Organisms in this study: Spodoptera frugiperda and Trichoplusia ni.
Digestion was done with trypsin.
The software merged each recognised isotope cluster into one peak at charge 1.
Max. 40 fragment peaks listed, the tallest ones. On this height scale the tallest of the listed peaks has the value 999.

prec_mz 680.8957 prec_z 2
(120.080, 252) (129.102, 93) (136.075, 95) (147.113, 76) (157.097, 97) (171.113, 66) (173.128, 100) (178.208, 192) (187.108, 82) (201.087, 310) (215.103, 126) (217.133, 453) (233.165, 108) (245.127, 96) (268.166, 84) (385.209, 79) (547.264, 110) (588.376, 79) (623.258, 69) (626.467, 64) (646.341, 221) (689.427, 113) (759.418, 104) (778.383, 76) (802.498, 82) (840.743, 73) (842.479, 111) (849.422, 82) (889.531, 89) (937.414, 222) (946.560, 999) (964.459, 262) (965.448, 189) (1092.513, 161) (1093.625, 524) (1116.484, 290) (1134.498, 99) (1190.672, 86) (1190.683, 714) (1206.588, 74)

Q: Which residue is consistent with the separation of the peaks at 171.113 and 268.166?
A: Difference 97.053, in line with proline (P) (residue mass 97.053).

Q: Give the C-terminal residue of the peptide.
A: K, that is, lysine.

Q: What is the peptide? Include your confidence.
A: AVPFGSITTGLGIK
Probability correct: 99%

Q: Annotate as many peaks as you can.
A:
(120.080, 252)[imm. F] (129.102, 93)[y1-H2O] (136.075, 95)[?] (147.113, 76)[y1] (157.097, 97)[?] (171.113, 66)[b2] (173.128, 100)[?] (178.208, 192)[?] (187.108, 82)[?] (201.087, 310)[?] (215.103, 126)[?] (217.133, 453)[internal PF-CO] (233.165, 108)[?] (245.127, 96)[internal PF] (268.166, 84)[b3] (385.209, 79)[?] (547.264, 110)[?] (588.376, 79)[y6] (623.258, 69)[?] (626.467, 64)[?] (646.341, 221)[?] (689.427, 113)[y7] (759.418, 104)[?] (778.383, 76)[?] (802.498, 82)[y8] (840.743, 73)[?] (842.479, 111)[?] (849.422, 82)[?] (889.531, 89)[y9] (937.414, 222)[?] (946.560, 999)[y10] (964.459, 262)[?] (965.448, 189)[?] (1092.513, 161)[?] (1093.625, 524)[y11] (1116.484, 290)[?] (1134.498, 99)[?] (1190.672, 86)[?] (1190.683, 714)[y12] (1206.588, 74)[?]